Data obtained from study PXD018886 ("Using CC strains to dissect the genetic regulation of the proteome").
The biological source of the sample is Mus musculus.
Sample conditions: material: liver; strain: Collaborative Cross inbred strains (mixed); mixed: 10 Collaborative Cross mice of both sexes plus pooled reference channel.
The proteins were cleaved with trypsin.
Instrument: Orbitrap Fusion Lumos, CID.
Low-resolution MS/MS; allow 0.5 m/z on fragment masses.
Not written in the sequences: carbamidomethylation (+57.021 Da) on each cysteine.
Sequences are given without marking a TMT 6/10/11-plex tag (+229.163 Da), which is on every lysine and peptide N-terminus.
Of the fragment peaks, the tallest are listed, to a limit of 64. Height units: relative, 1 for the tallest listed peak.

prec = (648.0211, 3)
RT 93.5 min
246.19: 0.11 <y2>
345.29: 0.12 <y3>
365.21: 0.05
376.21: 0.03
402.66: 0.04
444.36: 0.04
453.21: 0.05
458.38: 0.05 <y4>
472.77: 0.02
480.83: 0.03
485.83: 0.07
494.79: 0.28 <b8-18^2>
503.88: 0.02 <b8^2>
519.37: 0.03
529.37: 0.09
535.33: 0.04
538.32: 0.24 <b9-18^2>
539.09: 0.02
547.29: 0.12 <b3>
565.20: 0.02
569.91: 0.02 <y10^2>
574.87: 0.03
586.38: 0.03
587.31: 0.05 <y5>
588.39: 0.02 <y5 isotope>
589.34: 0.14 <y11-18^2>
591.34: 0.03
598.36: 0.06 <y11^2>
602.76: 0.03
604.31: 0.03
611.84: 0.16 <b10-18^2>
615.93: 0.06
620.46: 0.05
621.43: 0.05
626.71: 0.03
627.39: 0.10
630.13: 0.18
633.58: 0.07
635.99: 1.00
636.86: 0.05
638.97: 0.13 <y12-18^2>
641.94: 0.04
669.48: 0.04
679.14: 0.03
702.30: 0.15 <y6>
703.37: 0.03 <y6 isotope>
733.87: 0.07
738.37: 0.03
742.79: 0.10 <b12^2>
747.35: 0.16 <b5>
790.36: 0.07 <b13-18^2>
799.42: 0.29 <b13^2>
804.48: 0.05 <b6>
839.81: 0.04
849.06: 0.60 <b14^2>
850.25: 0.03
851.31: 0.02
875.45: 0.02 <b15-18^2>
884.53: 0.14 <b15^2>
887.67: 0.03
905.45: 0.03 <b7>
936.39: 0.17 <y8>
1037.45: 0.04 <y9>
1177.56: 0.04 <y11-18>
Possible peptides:
  AFVTVGTTSFDELVAR, probability 99%
Modifications: only the fixed ones; Molecular formula: C85[13C]4H141N20[15N]O27; Theoretical neutral mass: 1941.0410 Da; Precursor error: +0.2 ppm; Explained intensity: 57%; Backbone bonds with an ion: 11 of 15; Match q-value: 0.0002; Protein's organism: Mus musculus; Observed mass: 1941.041 Da